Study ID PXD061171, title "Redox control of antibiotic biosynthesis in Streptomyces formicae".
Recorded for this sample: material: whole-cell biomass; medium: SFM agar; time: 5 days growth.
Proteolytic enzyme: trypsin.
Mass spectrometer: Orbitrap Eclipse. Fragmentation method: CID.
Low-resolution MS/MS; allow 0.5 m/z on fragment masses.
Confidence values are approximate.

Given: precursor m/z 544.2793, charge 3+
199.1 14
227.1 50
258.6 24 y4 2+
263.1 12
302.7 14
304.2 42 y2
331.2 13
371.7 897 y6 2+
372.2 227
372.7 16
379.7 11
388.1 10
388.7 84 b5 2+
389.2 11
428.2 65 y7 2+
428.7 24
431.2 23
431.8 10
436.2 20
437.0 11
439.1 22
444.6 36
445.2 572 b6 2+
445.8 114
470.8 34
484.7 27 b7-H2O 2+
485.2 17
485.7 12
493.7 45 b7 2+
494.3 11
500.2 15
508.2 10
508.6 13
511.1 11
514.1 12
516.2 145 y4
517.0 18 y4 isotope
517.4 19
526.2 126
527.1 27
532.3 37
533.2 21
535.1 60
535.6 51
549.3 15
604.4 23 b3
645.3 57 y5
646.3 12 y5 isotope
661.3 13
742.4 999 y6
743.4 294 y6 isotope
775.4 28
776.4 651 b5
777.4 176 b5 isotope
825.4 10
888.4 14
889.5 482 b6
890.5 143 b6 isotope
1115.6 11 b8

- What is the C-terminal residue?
  Arginine [R].

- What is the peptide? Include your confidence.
  1. [+304.2071]-LDAGDLPEPDER (prob. 99%)

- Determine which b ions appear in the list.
  b3, b5, b6, b7 and b8.

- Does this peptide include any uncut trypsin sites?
  None.